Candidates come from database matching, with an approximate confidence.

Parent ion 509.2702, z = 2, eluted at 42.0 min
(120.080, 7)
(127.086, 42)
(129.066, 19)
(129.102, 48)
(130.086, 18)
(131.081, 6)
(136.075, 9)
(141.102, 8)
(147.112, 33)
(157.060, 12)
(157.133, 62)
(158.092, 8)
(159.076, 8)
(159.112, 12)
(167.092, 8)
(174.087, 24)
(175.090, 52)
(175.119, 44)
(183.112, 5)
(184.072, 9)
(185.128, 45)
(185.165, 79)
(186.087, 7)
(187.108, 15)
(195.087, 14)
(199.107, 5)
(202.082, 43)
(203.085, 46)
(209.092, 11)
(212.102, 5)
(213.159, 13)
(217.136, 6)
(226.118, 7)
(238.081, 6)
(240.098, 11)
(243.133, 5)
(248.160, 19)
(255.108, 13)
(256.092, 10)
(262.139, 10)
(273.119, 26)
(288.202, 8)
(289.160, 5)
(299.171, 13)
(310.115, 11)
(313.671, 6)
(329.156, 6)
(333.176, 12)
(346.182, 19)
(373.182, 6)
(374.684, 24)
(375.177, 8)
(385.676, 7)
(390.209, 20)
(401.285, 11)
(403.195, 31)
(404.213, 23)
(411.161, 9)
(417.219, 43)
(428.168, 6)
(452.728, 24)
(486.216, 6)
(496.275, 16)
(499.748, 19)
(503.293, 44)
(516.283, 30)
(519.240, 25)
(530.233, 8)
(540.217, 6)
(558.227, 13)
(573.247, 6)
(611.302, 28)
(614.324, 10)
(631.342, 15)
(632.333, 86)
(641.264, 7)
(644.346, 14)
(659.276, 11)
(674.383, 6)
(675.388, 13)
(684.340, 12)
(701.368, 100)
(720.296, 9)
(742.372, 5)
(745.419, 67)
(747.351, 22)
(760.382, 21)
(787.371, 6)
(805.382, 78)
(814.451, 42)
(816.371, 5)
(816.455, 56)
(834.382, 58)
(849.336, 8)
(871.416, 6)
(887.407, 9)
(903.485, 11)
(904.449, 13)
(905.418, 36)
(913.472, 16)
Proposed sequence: NSALELSQR (0.99)
PTMs: none
Precursor error: +0.8 ppm
Explained intensity: 24%
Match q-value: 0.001
Protein's organism: Marchantia polymorpha
Annotated peaks: 175.119 (y1 +R) | 390.209 (y3 +SQ) | 503.293 (y4 +L) | 632.333 (y5 +E) | 745.419 (y6 +L) | 816.455 (y7 +A) | 903.485 (y8 +S) | 202.082 (b2 +NS) | 273.119 (b3 +A) | 158.092 (y1-NH3) | 373.182 (y3-NH3) | 614.324 (y5-H2O) | 184.072 (b2-H2O) | 255.108 (b3-H2O) | 256.092 (b3-NH3) | 611.302 (b6-NH3) | 174.087 (a2)

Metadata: This one is from Marchantia polymorpha. Digested with trypsin. Instrument: Orbitrap Exploris 480 (fragmentation by HCD).